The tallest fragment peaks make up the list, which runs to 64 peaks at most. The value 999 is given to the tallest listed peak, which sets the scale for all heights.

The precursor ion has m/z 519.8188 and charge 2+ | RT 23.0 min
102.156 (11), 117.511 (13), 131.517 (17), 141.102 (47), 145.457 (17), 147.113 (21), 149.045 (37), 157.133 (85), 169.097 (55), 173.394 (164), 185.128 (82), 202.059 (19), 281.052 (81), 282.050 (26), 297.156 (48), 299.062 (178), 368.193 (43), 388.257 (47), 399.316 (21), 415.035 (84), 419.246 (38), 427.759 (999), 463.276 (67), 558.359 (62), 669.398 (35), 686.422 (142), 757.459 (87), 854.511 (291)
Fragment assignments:
* 147.113 = y1
* 388.257 = y3
* 558.359 = y5
* 686.422 = y6
* 757.459 = y7
* 854.511 = y8
* 427.759 = y8^2
* 463.276 = y9^2
* 185.128 = b2
* 669.398 = y6-NH3
* 419.246 = y8-NH3^2
* 157.133 = a2
* 141.102 = int AP-CO
* 169.097 = int AP
* 297.156 = int PAQ
* 368.193 = int APAQ
Best match: IAPAQAVLQK
Estimated probability: 99%
Modifications: none
Molecular formula: C47H83N13O13
Theoretical neutral mass: 1037.6233 Da
Precursor mass error: -0.3 ppm
Share of listed intensity explained: 76%
Bond coverage: 7 of 9
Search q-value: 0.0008
Source protein: Leucine-binding protein domain-containing protein (FEAC_09740, A0A0D8FYA6)
Protein positions: 211-220
Organism: Ferrimicrobium acidiphilum
Precursor neutral mass: 1037.623 Da
Residues whose order the peaks leave open: A6-V7, L8-Q9

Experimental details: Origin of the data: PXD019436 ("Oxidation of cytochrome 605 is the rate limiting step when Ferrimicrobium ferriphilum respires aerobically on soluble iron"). This one is from Ferrimicrobium acidiphilum DSM 19497. Sample conditions: run type: fraction series; strain: DSM 19497; material: cells; fraction: basic reverse phase fraction 01. Digestion: trypsin. Instrument = Orbitrap Fusion; fragmentation = HCD.